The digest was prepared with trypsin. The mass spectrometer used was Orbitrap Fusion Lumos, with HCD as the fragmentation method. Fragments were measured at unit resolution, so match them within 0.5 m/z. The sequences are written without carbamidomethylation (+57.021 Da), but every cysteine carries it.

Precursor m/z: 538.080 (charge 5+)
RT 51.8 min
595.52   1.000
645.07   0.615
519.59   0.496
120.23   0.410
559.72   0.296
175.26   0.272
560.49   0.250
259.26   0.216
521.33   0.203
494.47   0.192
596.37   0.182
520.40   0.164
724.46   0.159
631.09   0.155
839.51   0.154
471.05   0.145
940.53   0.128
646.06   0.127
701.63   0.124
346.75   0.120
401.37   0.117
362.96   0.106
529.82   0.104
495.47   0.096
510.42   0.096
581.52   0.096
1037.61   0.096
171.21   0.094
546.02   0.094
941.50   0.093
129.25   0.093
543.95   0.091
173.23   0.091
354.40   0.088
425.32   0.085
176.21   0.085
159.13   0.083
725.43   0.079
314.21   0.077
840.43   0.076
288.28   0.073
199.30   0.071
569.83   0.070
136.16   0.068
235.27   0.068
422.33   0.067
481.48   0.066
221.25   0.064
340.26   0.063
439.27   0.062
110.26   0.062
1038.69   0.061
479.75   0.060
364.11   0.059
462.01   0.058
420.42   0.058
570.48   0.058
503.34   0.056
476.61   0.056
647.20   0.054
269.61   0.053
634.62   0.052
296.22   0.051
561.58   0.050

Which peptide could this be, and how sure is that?
MAHQHDRLEAVIFTPTDWHLLR
Confidence in the match: firm

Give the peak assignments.
110.26 = imm H; 120.23 = imm F; 159.13 = imm W; 175.26 = y1; 288.28 = y2; 340.26 = b3; 362.96 = y5^2; 401.37 = y3; 420.42 = y6^2; 471.05 = y7^2; 519.59 = y8^2; 521.33 = y4-NH3; 559.72 = b9^2; 569.83 = y9^2; 595.52 = b10^2; 645.07 = b11^2; 701.63 = b12^2; 724.46 = y5; 725.43 = y5+i; 839.51 = y6; 840.43 = y6+i; 940.53 = y7; 941.50 = y7+i; 1037.61 = y8; 1038.69 = y8+i

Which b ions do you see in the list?
b3, b9, b10, b11 and b12.

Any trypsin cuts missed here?
Yes, 1: after R7.

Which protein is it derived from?
Universal stress protein E (uspE, P0AAC2), residues 115 to 136.

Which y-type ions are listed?
y1, y2, y3, y5, y6, y7, y8 and y9.